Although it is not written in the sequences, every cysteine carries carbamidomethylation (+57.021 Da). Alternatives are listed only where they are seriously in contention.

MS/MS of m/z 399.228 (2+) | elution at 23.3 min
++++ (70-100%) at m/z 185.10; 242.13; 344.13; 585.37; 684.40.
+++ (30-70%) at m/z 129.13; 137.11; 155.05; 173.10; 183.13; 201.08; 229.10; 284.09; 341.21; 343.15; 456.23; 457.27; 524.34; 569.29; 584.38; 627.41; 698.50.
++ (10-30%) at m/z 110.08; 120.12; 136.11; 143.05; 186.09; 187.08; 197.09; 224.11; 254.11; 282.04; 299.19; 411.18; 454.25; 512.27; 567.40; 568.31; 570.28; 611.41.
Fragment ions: 155.05 (y1), 242.13 (y2), 341.21 (y3), 454.25 (y4), 569.29 (y5), 684.40 (y6), 229.10 (b2), 344.13 (b3), 137.11 (y1-H2O), 224.11 (y2-H2O), 201.08 (a2), 570.28 (y5 isotope)
Match: LDDLVSK(+8) [99%]
PTMs: a heavy SILAC label on K7
Molecular formula: C28[13C]6H60N6[15N]2O13
Calculated monoisotopic mass: 796.4422 Da
Bonds covered: 6 of 6
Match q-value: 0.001
Protein: Synaptobrevin homolog YKT6 (YKT6, O15498)
Residues: 167-173
Species: Homo sapiens
Precursor neutral mass: 796.441 Da
Residues whose order the peaks leave open: none

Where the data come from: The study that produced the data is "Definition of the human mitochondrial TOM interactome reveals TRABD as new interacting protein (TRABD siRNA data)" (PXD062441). The origin of the sample is Homo sapiens. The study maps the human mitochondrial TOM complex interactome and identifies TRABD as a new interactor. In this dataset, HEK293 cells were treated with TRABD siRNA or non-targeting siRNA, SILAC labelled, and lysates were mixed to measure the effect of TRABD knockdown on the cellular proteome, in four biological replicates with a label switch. Recorded for this sample: strain: HEK293 Flp-In T-REx; material: whole cell lysate; medium: SILAC DMEM high glucose with 10% dialyzed FBS; time: 72 h after siRNA transfection; silac mix: TRABD siRNA versus non-targeting siRNA. Protease: trypsin. Instrument: Orbitrap Ascend; fragmentation: HCD. Fragment masses are of low resolution, good to about 0.5 m/z.